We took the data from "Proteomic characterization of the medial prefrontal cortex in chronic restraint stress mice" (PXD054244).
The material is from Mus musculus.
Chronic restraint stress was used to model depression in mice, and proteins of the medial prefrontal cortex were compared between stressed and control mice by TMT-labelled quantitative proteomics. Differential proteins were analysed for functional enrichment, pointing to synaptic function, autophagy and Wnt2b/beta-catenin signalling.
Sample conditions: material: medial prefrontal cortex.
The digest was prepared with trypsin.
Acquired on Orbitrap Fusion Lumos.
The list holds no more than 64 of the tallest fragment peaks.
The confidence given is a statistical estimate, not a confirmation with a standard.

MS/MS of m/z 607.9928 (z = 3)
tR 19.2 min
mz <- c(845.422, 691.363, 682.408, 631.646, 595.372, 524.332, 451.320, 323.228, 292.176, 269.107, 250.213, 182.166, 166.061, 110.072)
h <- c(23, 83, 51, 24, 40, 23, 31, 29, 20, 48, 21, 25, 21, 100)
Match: (+304.21)-AEGEPGASHSGSK(+304.21), 0.90
Theoretical neutral mass: 1820.9514 Da | Matched intensity: 61% | Bond coverage: 5 of 12 | Neutral mass: 1820.957 Da | Residues whose order the peaks leave open: A1-E4, P5-G6, A7-H9, G11-S12
Peaks accounted for: [(110.072, "H immonium"), (451.320, "y1"), (595.372, "y3"), (682.408, "y4"), (691.363, "b4"), (845.422, "b6")]